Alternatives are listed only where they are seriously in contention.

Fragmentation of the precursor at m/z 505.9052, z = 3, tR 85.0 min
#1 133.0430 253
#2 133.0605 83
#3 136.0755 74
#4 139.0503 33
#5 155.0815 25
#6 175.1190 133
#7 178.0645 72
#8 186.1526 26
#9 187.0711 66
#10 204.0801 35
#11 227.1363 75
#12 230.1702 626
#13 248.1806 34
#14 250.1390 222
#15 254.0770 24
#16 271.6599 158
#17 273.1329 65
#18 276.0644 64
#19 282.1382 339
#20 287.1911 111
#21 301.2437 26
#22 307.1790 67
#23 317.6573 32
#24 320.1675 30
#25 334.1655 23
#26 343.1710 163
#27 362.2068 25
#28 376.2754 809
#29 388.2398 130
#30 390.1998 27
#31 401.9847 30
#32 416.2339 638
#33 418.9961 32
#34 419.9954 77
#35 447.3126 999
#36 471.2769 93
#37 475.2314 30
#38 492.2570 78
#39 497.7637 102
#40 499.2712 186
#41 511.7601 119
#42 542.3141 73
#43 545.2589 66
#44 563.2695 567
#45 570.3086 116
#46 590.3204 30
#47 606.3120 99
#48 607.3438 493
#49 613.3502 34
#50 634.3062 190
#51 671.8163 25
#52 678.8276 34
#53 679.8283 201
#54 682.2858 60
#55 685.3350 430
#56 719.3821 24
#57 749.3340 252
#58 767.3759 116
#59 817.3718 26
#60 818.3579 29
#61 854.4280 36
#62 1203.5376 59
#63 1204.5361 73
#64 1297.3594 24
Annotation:
376.2754	y1 +K[+229.1629]
447.3126	y2 +A
607.3438	y3 +C[+57.0215]
767.3759	y4 +C[+57.0215]
287.1911	b1 +[+229.1629]-G
416.2339	b2 +E
563.2695	b3 +M[+15.9949]
634.3062	b4 +A
749.3340	b5 +D
590.3204	y3-NH3
499.2712	b3-CH4SO
545.2589	b3-H2O
570.3086	b4-CH4SO
685.3350	b5-CH4SO
388.2398	a2
606.3120	a4
187.0711	internal-AD
276.0644	internal-DC[+57.0215]
133.0430	immonium C(cam)
230.1702	whole tag
Candidate peptides:
1. [+229.1629]-GEM[+15.9949]ADC[+57.0215]C[+57.0215]AK[+229.1629] [very high]
Modifications: a TMT 6/10/11-plex tag on the N-terminus, oxidation on M3, carbamidomethylation on C6, carbamidomethylation on C7 and a TMT 6/10/11-plex tag on K9
Monoisotopic mass: 1514.6933 Da
Intensity explained: 67%
Species: Homo sapiens
Measured neutral mass: 1514.694 Da
Peptide ends: one end was not made by the enzyme
Stretches of unproven order: none

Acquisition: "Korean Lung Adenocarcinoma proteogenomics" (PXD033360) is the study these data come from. Material from Homo sapiens was analysed. The sample: material: lung tissue; clinical group: never-smoker lung adenocarcinoma without EGFR or ALK alteration; extract: tryptic peptides, high-pH reversed-phase fraction, global proteome; fraction: 18. Digestion enzyme: trypsin. These are HCD spectra acquired on Q Exactive.